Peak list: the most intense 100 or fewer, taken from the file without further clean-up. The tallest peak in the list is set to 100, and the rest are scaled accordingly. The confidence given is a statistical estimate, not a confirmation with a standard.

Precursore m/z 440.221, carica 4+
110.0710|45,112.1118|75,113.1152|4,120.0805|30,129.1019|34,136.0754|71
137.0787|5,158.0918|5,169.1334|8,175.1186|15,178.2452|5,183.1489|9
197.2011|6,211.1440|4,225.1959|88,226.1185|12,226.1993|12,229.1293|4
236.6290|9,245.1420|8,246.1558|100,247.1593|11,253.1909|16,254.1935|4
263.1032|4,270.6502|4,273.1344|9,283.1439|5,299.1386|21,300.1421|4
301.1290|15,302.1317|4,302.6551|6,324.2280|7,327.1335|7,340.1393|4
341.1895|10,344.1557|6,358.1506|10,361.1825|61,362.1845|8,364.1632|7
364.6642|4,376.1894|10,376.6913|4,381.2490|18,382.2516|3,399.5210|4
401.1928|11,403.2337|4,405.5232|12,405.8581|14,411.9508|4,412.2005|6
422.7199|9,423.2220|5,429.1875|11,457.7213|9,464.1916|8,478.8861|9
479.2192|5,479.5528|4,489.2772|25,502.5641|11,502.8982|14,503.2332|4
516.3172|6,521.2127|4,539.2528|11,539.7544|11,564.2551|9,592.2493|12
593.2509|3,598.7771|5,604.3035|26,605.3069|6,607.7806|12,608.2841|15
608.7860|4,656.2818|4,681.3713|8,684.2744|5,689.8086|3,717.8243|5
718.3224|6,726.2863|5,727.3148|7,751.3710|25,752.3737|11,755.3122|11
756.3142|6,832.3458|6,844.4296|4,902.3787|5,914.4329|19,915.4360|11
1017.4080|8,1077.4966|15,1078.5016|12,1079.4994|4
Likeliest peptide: [Delta:H(2)C(2)]-LLAGYHYYFDKDAR
Chance of being right: 0.85
Modifications: an acetaldehyde adduct on the N-terminus; Explained intensity: 83%; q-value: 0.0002; Stretches of unproven order: L1-L2
Peaks accounted for: 246.1558 -> y(2), 225.1959 -> a(2), 112.1118 -> a(1), 136.0754 -> Imm-Y, 361.1825 -> y(3), 110.0710 -> Imm-H, 120.0805 -> Imm-F, 604.3035 -> y(5), 751.3710 -> y(6), 489.2772 -> y(4), 299.1386 -> int YY-28, 914.4329 -> y(7), 381.2490 -> b(4), 253.1909 -> b(2), 301.1290 -> int YH, 175.1186 -> y(1), 608.2841 -> y(9)^2 13C, 1077.4966 -> y(8), 502.8982 -> y(12)^3 13C, 405.8581 -> y(9)^3 13C, 405.5232 -> y(9)^3, 1078.5016 -> y(8) 13C, 607.7806 -> y(9)^2, 226.1993 -> a(2) 13C, 502.5641 -> y(12)^3, 539.7544 -> y(8)^2 13C, 539.2528 -> y(8)^2, 915.4360 -> y(7) 13C, 429.1875 -> int AGYH, 752.3737 -> y(6) 13C, 247.1593 -> y(2) 13C, 376.1894 -> y(6)^2, 358.1506 -> int GYH, 341.1895 -> b(6)^2, 236.6290 -> y(4)-17^2, 478.8861 -> y(11)^3, 457.7213 -> y(7)^2, 273.1344 -> int YH-28, 422.7199 -> b(7)^2, 464.1916 -> int YHY, 362.1845 -> y(3) 13C, 245.1420 -> y(4)^2, 681.3713 -> b(6), 327.1335 -> int YY, 324.2280 -> b(3), 605.3069 -> y(5) 13C, 344.1557 -> y(3)-17, 718.3224 -> y(11)^2 13C, 302.6551 -> y(5)^2, 717.8243 -> y(11)^2, 137.0787 -> Imm-Y 13C, 158.0918 -> y(1)-17, 598.7771 -> y(9)-18^2, 423.2220 -> b(7)^2 13C, 479.2192 -> y(11)^3 13C, 844.4296 -> b(7), 113.1152 -> a(1) 13C, 608.7860 -> y(9)^2 13C2, 300.1421 -> int YY-28 13C, 479.5528 -> y(11)^3 13C2, 521.2127 -> int GYHY, 263.1032 -> int FD, 229.1293 -> y(2)-17, 1079.4994 -> y(8) 13C2, 254.1935 -> b(2) 13C, 302.1317 -> int YH 13C, 376.6913 -> y(6)^2 13C, 503.2332 -> y(12)^3 13C2, 382.2516 -> b(4) 13C

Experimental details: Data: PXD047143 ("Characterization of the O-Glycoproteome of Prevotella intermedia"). Sample species: Prevotella intermedia ATCC 25611 = DSM 20706. The sample: strain: ATCC 25611. The protease here was trypsin. Mass spectrometer: Orbitrap Fusion Lumos.